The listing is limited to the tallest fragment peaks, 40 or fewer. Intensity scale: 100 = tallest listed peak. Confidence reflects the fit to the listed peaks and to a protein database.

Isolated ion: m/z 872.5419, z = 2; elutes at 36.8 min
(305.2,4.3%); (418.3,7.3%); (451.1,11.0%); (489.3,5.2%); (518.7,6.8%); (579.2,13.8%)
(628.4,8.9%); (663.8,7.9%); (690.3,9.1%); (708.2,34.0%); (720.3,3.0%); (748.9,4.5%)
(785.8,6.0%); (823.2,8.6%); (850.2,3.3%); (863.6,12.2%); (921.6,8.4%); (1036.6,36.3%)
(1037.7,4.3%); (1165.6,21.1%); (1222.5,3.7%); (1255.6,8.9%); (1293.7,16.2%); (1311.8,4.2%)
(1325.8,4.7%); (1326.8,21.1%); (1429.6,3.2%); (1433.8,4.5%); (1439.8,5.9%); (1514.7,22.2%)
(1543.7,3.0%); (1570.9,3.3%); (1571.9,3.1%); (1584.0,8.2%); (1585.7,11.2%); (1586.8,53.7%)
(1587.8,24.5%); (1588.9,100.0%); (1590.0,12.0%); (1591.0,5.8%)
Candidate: [TMTpro]-IAK[TMTpro]DEGAK[TMTpro] [high, 99%]
Mods: a TMTpro tag on the N-terminus, a TMTpro tag on K3 and a TMTpro tag on K8 | Formula: C59[13C]21H137N13[15N]6O22 | Bond coverage: 7 of 7 | Protein match: ADP/ATP translocase 1 (SLC25A4, P12235) | Location: 261-268 | Neutral mass: 1743.069 Da | Order taken from the database: none
Marked peaks:
(305.2,4.3%) "?"; (418.3,7.3%) "b1"; (451.1,11.0%) "y1"; (489.3,5.2%) "b2"; (518.7,6.8%) "b4(2+)"; (579.2,13.8%) "y3"
(628.4,8.9%) "y6(2+)"; (663.8,7.9%) "y7(2+)"; (690.3,9.1%) "y4-H2O"; (708.2,34.0%) "y4"; (720.3,3.0%) "?"; (748.9,4.5%) "?"
(785.8,6.0%) "?"; (823.2,8.6%) "y5"; (850.2,3.3%) "?"; (863.6,12.2%) "p-H2O(2+)"; (921.6,8.4%) "b3"; (1036.6,36.3%) "b4"
(1037.7,4.3%) "b4 iso1"; (1165.6,21.1%) "b5"; (1222.5,3.7%) "b6"; (1255.6,8.9%) "y6"; (1293.7,16.2%) "b7"; (1311.8,4.2%) "?"
(1325.8,4.7%) "?"; (1326.8,21.1%) "y7"; (1429.6,3.2%) "?"; (1433.8,4.5%) "?"; (1439.8,5.9%) "?"; (1514.7,22.2%) "?"
(1543.7,3.0%) "?"; (1570.9,3.3%) "?"; (1571.9,3.1%) "?"; (1584.0,8.2%) "?"; (1585.7,11.2%) "?"; (1586.8,53.7%) "?"
(1587.8,24.5%) "?"; (1588.9,100.0%) "?"; (1590.0,12.0%) "?"; (1591.0,5.8%) "?"

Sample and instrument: Sample origin: Homo sapiens. Proteins were subjected to digestion with trypsin. Spectra were recorded on Orbitrap Fusion Lumos using CID fragmentation. Fragment tolerance: 0.5 m/z.